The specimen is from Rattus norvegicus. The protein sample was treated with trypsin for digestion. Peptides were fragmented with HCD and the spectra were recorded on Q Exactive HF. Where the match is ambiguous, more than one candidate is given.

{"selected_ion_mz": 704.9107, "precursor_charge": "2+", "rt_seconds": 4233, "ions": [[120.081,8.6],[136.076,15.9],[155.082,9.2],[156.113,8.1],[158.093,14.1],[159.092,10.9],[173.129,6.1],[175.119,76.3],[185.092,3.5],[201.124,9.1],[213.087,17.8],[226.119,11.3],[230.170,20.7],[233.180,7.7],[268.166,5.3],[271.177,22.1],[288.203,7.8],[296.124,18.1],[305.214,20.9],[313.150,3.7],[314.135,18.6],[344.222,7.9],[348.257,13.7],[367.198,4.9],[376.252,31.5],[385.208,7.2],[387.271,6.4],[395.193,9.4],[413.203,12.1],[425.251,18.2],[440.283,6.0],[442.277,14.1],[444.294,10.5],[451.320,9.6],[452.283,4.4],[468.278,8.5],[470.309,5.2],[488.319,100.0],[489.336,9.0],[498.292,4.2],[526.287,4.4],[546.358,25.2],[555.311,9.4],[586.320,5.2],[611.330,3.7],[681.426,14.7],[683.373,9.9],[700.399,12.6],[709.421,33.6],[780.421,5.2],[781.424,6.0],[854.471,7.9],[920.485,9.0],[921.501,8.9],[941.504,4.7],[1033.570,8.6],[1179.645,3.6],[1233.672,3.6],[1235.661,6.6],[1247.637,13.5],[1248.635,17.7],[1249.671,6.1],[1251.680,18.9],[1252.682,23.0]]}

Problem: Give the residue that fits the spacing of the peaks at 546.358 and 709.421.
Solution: Between the peaks lies a gap of 163.063, matching tyrosine (Y), for which the residue mass is 163.063.

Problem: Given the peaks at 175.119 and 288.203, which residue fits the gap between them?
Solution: Subtraction gives 113.084, which matches the residue mass of leucine or isoleucine (L/I) (113.084).

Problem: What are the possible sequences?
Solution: [TMTpro]-ALGYPDTVLR
Reliability: 99%

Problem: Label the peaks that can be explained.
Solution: 175.12 (y(1)+); 288.20 (y(2)+); 387.27 (y(3)+); 488.32 (y(4)+); 700.40 (y(6)+); 920.49 (y(8)+); 1033.57 (y(9)+); 376.25 (b(1)+); 489.34 (b(2)+); 546.36 (b(3)+); 709.42 (b(4)+); 921.50 (b(6)+); 158.09 (y(1)-NH3+); 271.18 (y(2)-NH3+); 470.31 (y(4)-H2O+); 586.32 (y(5)-NH3+); 683.37 (y(6)-NH3+); 348.26 (a(1)+); 681.43 (a(4)+); 173.13 (TV-CO internal); 185.09 (PD-CO internal); 201.12 (TV internal); 213.09 (PD internal); 296.12 (PDT-H2O internal); 314.14 (PDT internal); 413.20 (PDTV internal); 526.29 (PDTVL internal); 136.08 (imm(Y)); 305.21 (cleaved tag)

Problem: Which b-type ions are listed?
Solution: b1, b2, b3, b4 and b6.

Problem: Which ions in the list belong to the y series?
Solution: y1, y2, y3, y4, y6, y8 and y9.

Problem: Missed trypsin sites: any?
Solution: None.

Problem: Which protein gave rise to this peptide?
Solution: Ribonuclease inhibitor (Rnh1, P29315), residues 359 to 368.